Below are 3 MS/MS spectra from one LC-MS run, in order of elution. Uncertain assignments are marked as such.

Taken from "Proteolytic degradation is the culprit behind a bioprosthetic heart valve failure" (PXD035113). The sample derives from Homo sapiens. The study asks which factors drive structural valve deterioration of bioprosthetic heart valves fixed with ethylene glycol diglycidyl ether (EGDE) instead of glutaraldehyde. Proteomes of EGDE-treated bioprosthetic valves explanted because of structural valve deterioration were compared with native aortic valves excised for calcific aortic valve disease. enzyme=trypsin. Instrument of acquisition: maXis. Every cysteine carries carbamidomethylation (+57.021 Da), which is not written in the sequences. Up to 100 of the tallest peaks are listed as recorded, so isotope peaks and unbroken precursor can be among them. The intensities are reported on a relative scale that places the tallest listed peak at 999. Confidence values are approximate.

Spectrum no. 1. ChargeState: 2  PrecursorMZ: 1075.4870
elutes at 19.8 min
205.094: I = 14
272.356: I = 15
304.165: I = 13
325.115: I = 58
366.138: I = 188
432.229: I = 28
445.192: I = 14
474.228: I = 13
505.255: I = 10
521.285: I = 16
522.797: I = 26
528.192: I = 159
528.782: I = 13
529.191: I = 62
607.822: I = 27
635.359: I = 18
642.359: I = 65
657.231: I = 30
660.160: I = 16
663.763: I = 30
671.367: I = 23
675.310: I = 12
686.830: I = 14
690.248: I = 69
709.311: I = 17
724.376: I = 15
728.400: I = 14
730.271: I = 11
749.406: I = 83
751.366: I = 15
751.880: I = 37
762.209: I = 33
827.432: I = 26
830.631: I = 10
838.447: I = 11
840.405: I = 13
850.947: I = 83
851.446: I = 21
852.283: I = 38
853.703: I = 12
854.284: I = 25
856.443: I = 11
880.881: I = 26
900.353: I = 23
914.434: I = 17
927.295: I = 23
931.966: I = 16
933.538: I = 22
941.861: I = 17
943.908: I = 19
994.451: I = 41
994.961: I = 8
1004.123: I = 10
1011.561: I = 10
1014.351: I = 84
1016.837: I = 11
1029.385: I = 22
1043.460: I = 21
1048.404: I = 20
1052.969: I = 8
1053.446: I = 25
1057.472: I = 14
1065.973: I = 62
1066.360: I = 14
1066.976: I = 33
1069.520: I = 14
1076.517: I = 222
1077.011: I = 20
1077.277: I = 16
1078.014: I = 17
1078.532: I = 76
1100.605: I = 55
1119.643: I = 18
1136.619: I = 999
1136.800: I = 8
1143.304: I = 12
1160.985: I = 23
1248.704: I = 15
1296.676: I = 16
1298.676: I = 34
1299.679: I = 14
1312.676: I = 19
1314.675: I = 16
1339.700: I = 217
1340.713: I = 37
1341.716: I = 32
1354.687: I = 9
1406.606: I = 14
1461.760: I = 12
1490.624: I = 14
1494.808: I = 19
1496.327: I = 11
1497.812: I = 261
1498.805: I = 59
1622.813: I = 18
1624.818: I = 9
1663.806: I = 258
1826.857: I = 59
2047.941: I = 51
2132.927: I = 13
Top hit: none found

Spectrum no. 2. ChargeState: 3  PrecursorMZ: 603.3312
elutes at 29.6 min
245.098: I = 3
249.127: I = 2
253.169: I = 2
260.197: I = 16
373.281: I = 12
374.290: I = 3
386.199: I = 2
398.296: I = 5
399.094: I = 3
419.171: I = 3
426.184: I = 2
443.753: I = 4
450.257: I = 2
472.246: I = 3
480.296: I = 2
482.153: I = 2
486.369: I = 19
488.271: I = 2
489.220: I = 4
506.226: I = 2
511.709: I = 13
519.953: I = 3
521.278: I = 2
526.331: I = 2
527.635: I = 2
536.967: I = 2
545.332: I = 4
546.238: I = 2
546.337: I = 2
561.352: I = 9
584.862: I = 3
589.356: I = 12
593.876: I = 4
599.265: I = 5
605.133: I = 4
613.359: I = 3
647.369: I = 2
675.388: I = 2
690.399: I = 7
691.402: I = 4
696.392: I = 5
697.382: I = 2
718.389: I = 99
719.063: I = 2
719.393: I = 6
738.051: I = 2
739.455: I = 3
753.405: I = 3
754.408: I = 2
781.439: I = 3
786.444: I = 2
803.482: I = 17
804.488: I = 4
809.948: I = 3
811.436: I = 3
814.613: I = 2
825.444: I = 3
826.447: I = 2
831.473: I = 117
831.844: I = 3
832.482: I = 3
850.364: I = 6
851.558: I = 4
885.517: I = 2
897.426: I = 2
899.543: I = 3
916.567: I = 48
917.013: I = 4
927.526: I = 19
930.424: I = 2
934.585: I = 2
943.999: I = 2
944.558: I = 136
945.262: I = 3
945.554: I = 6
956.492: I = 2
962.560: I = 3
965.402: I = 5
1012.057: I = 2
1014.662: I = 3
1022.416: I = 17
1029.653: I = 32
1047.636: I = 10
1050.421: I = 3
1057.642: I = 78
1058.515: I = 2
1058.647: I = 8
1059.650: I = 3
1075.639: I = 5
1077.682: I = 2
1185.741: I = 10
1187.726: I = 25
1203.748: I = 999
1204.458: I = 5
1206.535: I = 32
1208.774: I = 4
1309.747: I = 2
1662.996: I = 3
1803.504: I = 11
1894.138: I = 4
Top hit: SDVWSFGILLTELVTK (prob. 0.90)
Monoisotopic mass: 1806.9768 Da
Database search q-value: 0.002
Protein match: Tyrosine-protein kinase Fyn (FYN, P06241)
Fragment assignments: {"589.356": "y5", "690.399": "y6", "691.402": "y6 M+1", "803.482": "y7", "804.488": "y7 M+1", "899.543": "y8-NH3", "916.567": "y8", "1029.653": "y9"}
Likely interfering peptide: RLGVYELLLK [z=2] - y2 260.197, y3 373.281, b6 718.389, b7 831.473, b8 944.558, b9 1057.642

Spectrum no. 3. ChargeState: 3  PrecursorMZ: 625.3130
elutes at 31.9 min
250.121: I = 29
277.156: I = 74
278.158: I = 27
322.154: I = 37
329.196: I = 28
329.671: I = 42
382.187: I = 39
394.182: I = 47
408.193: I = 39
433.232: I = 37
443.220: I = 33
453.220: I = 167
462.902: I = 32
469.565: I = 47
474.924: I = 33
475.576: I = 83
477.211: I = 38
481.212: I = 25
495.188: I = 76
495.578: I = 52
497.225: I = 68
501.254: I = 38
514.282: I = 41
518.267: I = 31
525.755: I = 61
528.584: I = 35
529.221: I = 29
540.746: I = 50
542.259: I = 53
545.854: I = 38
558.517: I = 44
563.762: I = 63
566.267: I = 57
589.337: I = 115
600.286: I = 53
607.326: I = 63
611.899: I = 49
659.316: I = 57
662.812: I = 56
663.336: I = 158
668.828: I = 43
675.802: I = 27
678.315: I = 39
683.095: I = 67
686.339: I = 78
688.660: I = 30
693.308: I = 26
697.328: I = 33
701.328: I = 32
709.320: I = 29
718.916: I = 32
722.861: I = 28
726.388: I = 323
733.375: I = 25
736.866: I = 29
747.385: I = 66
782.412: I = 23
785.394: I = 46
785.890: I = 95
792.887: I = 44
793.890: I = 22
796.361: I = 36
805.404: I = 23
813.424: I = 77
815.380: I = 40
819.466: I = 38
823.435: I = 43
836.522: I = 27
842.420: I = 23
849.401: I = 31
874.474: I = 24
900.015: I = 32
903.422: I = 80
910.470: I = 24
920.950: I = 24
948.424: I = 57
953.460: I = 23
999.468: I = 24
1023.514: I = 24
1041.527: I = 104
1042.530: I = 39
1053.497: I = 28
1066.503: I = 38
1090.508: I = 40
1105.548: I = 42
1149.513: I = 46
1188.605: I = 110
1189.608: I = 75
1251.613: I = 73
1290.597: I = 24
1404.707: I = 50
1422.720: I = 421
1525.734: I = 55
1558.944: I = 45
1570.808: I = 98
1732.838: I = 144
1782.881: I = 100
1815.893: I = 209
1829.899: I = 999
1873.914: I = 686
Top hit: unknown